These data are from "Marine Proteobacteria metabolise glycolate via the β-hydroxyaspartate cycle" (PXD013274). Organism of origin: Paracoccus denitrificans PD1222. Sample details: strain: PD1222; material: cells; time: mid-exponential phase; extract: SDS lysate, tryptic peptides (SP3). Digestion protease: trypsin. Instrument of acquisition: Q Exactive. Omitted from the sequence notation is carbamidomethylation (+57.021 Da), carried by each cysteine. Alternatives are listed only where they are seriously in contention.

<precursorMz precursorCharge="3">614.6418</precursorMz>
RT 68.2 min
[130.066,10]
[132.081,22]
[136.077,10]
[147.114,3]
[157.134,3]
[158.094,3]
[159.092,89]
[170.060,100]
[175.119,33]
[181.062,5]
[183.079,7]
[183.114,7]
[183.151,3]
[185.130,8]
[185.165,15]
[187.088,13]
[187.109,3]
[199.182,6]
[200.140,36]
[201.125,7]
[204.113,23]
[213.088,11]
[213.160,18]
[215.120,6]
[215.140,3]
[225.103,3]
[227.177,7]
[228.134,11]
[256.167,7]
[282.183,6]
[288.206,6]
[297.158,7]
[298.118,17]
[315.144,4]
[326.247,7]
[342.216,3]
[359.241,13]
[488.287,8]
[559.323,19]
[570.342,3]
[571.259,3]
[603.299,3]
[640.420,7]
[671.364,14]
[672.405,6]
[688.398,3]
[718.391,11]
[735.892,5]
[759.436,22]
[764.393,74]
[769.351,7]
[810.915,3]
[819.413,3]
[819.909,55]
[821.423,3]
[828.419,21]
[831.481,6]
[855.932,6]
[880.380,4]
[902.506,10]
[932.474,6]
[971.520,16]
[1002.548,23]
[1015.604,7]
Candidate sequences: {"WQGEDRVPDSLAEAIR": "confident, 99%"}
Precursor mass error: -1.7 ppm
Backbone bonds with an ion: 12 of 15
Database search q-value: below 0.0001
Species: Paracoccus denitrificans
Precursor neutral mass: 1840.904 Da
Peaks accounted for:
159.09: imm(W)
764.39: y14^2
819.91: y15-NH3^2
175.12: y1
759.44: y7
828.42: y15^2
559.32: y5
298.12: b2-NH3
971.52: y9
671.36: y12^2
359.24: y3
213.09: internal PD
185.13: internal LA
488.29: y4
183.11: internal SL-H2O
769.35: b14-NH3^2
201.13: internal SL
672.41: y6
288.21: y2
735.89: y13^2
315.14: b2
157.13: internal LA-CO
158.09: y1-NH3
342.22: y3-NH3
819.41: y15-H2O^2